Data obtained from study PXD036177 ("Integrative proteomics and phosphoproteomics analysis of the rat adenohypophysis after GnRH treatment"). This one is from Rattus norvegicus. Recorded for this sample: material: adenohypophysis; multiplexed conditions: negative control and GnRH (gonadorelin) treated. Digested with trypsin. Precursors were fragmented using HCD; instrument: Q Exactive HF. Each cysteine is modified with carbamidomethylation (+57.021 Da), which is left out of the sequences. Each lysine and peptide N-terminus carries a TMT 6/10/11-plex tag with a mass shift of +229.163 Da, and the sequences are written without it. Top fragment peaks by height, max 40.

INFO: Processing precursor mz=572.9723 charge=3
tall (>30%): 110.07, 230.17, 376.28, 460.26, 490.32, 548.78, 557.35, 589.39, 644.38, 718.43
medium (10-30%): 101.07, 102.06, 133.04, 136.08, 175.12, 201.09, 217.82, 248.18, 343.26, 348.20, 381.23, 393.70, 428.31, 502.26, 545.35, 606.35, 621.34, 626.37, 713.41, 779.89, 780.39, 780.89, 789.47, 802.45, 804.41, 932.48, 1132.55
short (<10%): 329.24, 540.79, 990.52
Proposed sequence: YLDGYDRDNK (fairly high)
Calculated monoisotopic mass: 1715.8884 Da
Precursor mass error: +3.9 ppm
Matched intensity: 30%
Bond coverage: 4 of 9
From protein: Acidic leucine-rich nuclear phosphoprotein 32 family member A (Anp32a, P49911)
Protein positions: 144-153
Measured neutral mass: 1715.895 Da
Stretches of unproven order: Y1-D3, G4-D6, R7-D8
Peaks accounted for:
- imm(Y), 136.08
- cleaved tag, 230.17
- y1, 376.28
- y4(2+), 381.23
- y2, 490.32
- y7(2+), 548.78
- b3, 621.34